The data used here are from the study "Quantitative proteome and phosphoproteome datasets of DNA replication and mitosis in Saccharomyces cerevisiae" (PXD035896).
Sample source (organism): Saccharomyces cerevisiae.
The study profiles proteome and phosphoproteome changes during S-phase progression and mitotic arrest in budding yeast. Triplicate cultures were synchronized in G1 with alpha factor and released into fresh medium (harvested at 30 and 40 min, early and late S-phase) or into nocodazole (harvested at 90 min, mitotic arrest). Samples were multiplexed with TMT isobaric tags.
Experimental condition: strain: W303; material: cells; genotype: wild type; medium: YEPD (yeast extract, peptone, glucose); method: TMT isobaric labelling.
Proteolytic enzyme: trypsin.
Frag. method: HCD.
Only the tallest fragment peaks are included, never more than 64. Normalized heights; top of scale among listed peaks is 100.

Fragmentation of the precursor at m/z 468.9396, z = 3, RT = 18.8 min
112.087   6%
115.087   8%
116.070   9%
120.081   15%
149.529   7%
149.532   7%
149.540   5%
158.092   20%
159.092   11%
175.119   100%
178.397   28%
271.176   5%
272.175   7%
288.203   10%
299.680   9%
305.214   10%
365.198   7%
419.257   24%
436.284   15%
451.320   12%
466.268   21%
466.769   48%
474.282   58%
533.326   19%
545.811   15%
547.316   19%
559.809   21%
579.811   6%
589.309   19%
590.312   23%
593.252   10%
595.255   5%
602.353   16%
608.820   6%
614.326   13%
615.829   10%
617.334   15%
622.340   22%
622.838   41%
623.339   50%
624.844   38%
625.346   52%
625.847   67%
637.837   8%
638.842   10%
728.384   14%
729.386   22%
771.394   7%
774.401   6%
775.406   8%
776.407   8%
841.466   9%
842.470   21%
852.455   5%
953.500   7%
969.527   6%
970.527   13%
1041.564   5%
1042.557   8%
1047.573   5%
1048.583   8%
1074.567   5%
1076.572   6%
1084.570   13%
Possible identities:
  [+304.2071]-NQLRDWIR [secure, 99%]
Modifications: a TMTpro tag on the N-terminus
Theoretical neutral mass: 1403.7958 Da
Error: +0.8 ppm
Bonds covered: 6 of 7
Measured neutral mass: 1403.797 Da
Order taken from the database: L3-R4
Ions assigned:
112.087   6% [immonium R-NH3]
115.087   8% [unknown]
116.070   9% [unknown]
120.081   15% [unknown]
149.529   7% [unknown]
149.532   7% [unknown]
149.540   5% [unknown]
158.092   20% [y1-NH3]
159.092   11% [immonium W]
175.119   100% [y1]
178.397   28% [unknown]
271.176   5% [y2-NH3]
272.175   7% [unknown]
288.203   10% [y2]
299.680   9% [unknown]
305.214   10% [tag ion]
365.198   7% [unknown]
419.257   24% [b1]
436.284   15% [unknown]
451.320   12% [unknown]
466.268   21% [b5^2+]
466.769   48% [unknown]
474.282   58% [y3]
533.326   19% [unknown]
545.811   15% [unknown]
547.316   19% [b2]
559.809   21% [unknown]
579.811   6% [unknown]
589.309   19% [y4]
590.312   23% [unknown]
593.252   10% [unknown]
595.255   5% [unknown]
602.353   16% [unknown]
608.820   6% [unknown]
614.326   13% [unknown]
615.829   10% [unknown]
617.334   15% [unknown]
622.340   22% [unknown]
622.838   41% [unknown]
623.339   50% [unknown]
624.844   38% [unknown]
625.346   52% [unknown]
625.847   67% [unknown]
637.837   8% [unknown]
638.842   10% [unknown]
728.384   14% [y5-NH3]
729.386   22% [unknown]
771.394   7% [unknown]
774.401   6% [unknown]
775.406   8% [unknown]
776.407   8% [unknown]
841.466   9% [y6-NH3]
842.470   21% [unknown]
852.455   5% [unknown]
953.500   7% [unknown]
969.527   6% [y7-NH3]
970.527   13% [unknown]
1041.564   5% [unknown]
1042.557   8% [unknown]
1047.573   5% [unknown]
1048.583   8% [unknown]
1074.567   5% [unknown]
1076.572   6% [unknown]
1084.570   13% [unknown]